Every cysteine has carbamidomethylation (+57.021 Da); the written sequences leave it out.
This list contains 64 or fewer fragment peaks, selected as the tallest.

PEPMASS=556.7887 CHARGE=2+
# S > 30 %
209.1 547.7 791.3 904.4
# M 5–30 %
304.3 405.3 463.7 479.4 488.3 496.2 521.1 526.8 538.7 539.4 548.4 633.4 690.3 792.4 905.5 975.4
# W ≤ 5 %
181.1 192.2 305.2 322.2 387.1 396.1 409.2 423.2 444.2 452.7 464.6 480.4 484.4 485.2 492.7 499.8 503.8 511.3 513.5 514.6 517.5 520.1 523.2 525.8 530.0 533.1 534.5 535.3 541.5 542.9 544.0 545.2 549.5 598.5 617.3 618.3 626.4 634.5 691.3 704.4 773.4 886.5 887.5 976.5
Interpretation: HALTGHSFSR
Conf.: high
Elemental formula: C48H73N17O14; Matched intensity: 75%
Assignments: y3+ (409.2), y4+ (496.2), y5+ (633.4), y6+ (690.3), y7+ (791.3), y7++ (396.1), y8+ (904.4), y8++ (452.7), y9+ (975.4), y9++ (488.3), b2+ (209.1), b3+ (322.2), b4+ (423.2), b6+ (617.3), b7+ (704.4), y7-H2O+ (773.4), y8-H2O+ (886.5), b3-H2O+ (304.3), b4-H2O+ (405.3), a2+ (181.1), parent-H2O++ (547.7), b6+ isotope (618.3), y5+ isotope (634.5), y6+ isotope (691.3), y7+ isotope (792.4), y8+ isotope (905.5), y9+ isotope (976.5)

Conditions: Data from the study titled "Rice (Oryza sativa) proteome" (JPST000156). Material from Oryza sativa was analysed. Sample details: material: undifferentiated cultured cells; extract: tryptic digest; fraction: IEF fraction 5. The protein sample was treated with trypsin for digestion. Instrument | LTQ Orbitrap. Fragments were measured at unit resolution, so match them within 0.5 m/z.